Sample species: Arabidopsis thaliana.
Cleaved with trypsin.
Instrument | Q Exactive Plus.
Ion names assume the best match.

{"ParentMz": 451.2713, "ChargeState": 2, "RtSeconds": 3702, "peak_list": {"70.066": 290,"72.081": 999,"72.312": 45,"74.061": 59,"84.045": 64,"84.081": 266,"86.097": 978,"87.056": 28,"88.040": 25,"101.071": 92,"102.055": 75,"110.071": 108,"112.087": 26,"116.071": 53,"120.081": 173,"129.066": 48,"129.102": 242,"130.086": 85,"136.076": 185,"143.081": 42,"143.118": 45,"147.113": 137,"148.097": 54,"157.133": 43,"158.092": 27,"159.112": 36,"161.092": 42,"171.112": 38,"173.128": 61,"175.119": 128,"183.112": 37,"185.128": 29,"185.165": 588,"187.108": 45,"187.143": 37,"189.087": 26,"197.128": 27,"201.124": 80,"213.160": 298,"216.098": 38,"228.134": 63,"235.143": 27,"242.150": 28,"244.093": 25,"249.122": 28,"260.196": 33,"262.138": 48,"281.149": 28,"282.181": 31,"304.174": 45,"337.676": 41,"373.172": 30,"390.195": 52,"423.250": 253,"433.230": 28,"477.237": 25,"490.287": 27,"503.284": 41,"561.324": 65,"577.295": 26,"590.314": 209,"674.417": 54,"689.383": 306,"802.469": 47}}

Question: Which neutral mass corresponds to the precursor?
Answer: (m/z − 1.00728) × 2 = 900.528 Da.

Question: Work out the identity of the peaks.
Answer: 147.113 -> y1 +K, 262.138 -> y2 +D, 390.195 -> y3 +Q, 503.284 -> y4 +L, 590.314 -> y5 +S, 689.383 -> y6 +V, 802.469 -> y7 +L, 213.160 -> b2 +VL, 129.102 -> y1-H2O, 130.086 -> y1-NH3, 373.172 -> y3-NH3, 185.165 -> a2, 159.112 -> internal-VS-CO, 173.128 -> internal-SL-CO, 183.112 -> internal-SL-H2O, 187.108 -> internal-VS, 201.124 -> internal-SL, 216.098 -> internal-QD-CO, 242.150 -> internal-LQ, 244.093 -> internal-QD, 72.081 -> immonium V, 84.045 -> immonium Q-NH3, 84.081 -> immonium K-NH3, 86.097 -> immonium L/I, 88.040 -> immonium D, 101.071 -> immonium Q

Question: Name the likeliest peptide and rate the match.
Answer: VLVSLQDK
Reliability: 99%

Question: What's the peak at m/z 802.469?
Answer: m/z 802.469 is due to y7, that is, the last 7 residues (LVSLQDK), charge 1+.